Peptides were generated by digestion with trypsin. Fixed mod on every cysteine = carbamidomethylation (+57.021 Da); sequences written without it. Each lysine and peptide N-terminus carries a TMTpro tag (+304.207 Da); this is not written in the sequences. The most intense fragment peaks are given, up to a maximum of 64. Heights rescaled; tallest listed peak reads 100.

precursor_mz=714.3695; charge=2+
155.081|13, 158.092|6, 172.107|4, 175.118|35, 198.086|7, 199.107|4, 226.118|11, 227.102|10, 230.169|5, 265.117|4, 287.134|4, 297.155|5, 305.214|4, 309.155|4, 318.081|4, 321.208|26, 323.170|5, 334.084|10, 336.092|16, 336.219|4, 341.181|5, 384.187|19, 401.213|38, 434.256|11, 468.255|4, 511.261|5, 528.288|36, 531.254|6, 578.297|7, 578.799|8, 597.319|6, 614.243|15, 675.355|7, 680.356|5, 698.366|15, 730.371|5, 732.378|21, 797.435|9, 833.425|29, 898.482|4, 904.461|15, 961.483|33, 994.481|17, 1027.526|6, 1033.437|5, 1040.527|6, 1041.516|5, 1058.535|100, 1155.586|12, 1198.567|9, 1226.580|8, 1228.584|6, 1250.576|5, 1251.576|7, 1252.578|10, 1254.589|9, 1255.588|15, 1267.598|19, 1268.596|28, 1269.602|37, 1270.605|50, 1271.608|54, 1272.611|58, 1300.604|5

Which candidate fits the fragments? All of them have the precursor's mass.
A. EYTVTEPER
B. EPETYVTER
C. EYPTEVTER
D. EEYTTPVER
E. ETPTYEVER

EYTVTEPER, choice A.

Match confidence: 0.99
Labelled peaks: {"y1-NH3": 158.092, "y1": 175.118, "y2-NH3": 287.134, "intact tag": 305.214, "y3-NH3": 384.187, "y3": 401.213, "b1": 434.256, "b2": 597.319, "b3-H2O": 680.356, "b3": 698.366, "y6": 730.371, "b4": 797.435, "b5": 898.482, "y8": 994.481, "b6": 1027.526}